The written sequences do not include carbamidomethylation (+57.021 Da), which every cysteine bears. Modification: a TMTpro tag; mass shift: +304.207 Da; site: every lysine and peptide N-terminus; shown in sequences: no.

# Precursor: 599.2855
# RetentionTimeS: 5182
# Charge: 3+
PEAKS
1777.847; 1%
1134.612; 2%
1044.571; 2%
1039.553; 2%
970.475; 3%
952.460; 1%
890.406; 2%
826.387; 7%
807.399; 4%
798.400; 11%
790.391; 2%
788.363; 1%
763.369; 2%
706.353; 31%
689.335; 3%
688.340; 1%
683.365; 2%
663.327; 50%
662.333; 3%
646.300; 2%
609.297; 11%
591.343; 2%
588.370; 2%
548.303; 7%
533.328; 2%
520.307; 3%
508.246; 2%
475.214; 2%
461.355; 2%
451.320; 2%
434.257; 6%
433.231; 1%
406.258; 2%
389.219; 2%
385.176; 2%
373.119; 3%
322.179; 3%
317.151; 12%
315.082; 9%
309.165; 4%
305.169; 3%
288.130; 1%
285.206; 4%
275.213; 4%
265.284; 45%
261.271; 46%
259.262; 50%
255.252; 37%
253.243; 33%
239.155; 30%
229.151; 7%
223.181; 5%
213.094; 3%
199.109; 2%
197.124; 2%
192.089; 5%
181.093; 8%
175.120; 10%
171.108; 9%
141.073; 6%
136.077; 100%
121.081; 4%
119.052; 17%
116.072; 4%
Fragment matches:
175.120,y1
508.246,y4
609.297,y5
706.353,y6
807.399,y7
970.475,y8
434.257,b1
548.303,b2
663.327,b3
826.387,b4
688.340,y6-H2O
689.335,y6-NH3
952.460,y8-H2O
646.300,b3-NH3
406.258,a1
520.307,a2
798.400,a4
136.077,immonium Y
Suggested sequence: ENDYYTPTGEFR - 99%
Monoisotopic mass: 1794.8385 Da
Explained intensity: 39%
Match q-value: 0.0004
Neutral mass: 1794.835 Da
Stretches of unproven order: G9-F11

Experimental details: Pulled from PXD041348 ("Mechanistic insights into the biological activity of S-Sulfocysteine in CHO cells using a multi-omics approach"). Taxon: Cricetulus griseus. The sample: run type: fraction series; strain: CHO-K1 GS; material: cells; extract: tryptic peptides, high pH reversed-phase fraction; fraction: fraction 1. Peptides were generated by digestion with trypsin. The mass spectrometer used for acquisition was timsTOF Pro.